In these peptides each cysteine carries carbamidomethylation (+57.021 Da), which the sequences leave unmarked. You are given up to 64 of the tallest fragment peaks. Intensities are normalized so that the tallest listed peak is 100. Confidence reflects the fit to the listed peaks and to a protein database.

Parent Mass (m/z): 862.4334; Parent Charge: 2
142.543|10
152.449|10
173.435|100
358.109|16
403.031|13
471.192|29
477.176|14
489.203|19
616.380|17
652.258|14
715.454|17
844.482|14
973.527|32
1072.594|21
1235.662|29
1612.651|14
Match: [+42.0106]-MDSLYVEEVAASLVR (high, 90%)
Backbone bonds with an ion: 6 of 14; Source protein: Probable ubiquitin carboxyl-terminal hydrolase MINDY-4 (Mindy4, Q3UQI9); Organism: Mus musculus; Stretches of unproven order: M1-L4, A10-R15
Fragment matches: 973.527 [y9] | 1235.662 [y11] | 471.192 [b4-H2O] | 1072.594 [y10] | 489.203 [b4] | 616.380 [y6] | 715.454 [y7] | 358.109 [b3-H2O] | 652.258 [b5] | 844.482 [y8]

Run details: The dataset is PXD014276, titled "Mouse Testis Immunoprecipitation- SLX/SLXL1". Sampled organism(s): Mus musculus. Conditions of this sample: material: testis lysate; treatment: SLX/SLXL1 antibody immunoprecipitation. Proteolysis: trypsin. Fragmentation technique: HCD.